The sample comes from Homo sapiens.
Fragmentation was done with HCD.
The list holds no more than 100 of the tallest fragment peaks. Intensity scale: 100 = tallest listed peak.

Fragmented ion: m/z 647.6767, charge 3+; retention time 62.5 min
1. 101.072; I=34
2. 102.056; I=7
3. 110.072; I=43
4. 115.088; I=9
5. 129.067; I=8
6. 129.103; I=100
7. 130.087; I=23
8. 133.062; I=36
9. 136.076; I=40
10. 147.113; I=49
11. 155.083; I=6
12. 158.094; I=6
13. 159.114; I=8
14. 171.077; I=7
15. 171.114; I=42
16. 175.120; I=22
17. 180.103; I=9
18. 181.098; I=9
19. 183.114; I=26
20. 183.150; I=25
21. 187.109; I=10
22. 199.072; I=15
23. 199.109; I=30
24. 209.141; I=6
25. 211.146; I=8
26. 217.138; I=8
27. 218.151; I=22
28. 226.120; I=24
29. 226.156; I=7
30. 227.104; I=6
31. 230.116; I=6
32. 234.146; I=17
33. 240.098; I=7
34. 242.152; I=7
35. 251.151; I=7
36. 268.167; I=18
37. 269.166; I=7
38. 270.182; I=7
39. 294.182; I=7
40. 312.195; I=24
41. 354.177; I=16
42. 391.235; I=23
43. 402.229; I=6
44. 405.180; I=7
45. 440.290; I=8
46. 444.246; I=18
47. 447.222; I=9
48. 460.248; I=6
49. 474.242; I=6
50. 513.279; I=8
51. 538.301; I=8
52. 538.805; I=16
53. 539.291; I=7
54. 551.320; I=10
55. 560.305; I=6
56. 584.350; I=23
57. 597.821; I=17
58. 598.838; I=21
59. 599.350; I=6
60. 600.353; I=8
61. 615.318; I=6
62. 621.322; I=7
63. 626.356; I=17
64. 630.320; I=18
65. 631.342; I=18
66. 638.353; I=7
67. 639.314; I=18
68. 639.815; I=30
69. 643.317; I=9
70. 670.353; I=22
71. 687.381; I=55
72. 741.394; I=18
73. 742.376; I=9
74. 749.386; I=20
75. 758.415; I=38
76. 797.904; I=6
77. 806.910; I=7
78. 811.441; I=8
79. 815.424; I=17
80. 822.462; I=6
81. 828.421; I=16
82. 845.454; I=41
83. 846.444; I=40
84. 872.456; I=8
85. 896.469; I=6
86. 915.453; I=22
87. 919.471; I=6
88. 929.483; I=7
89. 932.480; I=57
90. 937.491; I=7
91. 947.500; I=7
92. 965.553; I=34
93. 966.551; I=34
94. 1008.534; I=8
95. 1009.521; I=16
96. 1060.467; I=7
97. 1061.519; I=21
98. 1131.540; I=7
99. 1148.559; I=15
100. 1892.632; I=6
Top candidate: TPIKPQQSESSASRPTLN
Certainty: very high
PTMs: none
Formula: C81H137N25O30
Calculated mass: 1939.9963 Da
Precursor mass error: +6.2 ppm
Cleavages seen: 13 of 17
Species: Homo sapiens
Stretches of unproven order: T1-P2, P5-Q7, T16-L17
Assigned peaks:
imm. Q: 101.072
imm. E: 102.056
y1: 133.062
a2: 171.114
b2-H2O: 181.098
b2: 199.109
b3-H2O: 294.182
b3: 312.195
internal PQQ: 354.177
b4: 440.290
y4: 444.246
y5: 600.353
y6-NH3: 670.353
y6: 687.381
y7-NH3: 741.394
b14++: 749.386
y7: 758.415
b15++: 797.904
y15-NH3++: 806.910
y15++: 815.424
y8-NH3: 828.421
y8: 845.454
b17-NH3++: 896.469
y9-NH3: 915.453
y9: 932.480
b9: 1009.521
y10: 1061.519
y11-NH3: 1131.540
y11: 1148.559